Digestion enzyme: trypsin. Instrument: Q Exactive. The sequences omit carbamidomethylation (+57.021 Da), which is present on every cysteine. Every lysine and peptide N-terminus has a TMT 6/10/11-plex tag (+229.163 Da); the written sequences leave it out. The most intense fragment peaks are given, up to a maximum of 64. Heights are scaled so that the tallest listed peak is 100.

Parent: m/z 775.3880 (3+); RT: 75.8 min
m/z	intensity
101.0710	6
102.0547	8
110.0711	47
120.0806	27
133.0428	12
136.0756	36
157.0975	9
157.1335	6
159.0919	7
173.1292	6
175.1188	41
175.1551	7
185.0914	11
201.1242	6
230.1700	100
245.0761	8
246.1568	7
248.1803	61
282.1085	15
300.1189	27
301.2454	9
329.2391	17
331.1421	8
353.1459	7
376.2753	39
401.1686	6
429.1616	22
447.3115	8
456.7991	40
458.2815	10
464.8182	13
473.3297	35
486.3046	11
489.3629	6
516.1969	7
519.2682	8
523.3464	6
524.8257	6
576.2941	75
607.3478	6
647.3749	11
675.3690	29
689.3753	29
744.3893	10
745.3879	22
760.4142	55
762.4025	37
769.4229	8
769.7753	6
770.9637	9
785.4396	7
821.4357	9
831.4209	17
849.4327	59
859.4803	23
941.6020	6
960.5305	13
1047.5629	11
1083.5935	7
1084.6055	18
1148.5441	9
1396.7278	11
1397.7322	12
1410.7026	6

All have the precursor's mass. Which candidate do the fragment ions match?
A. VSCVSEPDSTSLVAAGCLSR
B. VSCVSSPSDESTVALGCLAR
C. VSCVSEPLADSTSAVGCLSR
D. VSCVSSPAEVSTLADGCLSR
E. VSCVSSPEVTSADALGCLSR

Answer: B (VSCVSSPSDESTVALGCLAR). Looking at matched b and y ions, we get 5 for A, 14 for B, 6 for C, 6 for D and 6 for E.

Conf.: confident
Peak labels: 175.12 y(1), 246.16 y(2), 519.27 y(4), 689.38 y(6), 760.41 y(7), 859.48 y(8), 960.53 y(9), 1047.56 y(10), 329.24 b(1), 576.29 b(3), 675.37 b(4), 762.40 b(5), 849.43 b(6), 1148.54 b(9), 744.39 b(5)-H2O, 831.42 b(6)-H2O, 301.25 a(1), 647.37 a(4), 821.44 a(6), 282.11 internal-PSD-H2O, 300.12 internal-PSD, 331.14 internal-LGC, 429.16 internal-PSDE, 516.20 internal-PSDES, 102.05 imm E, 133.04 imm C(cam), 230.17 cleaved tag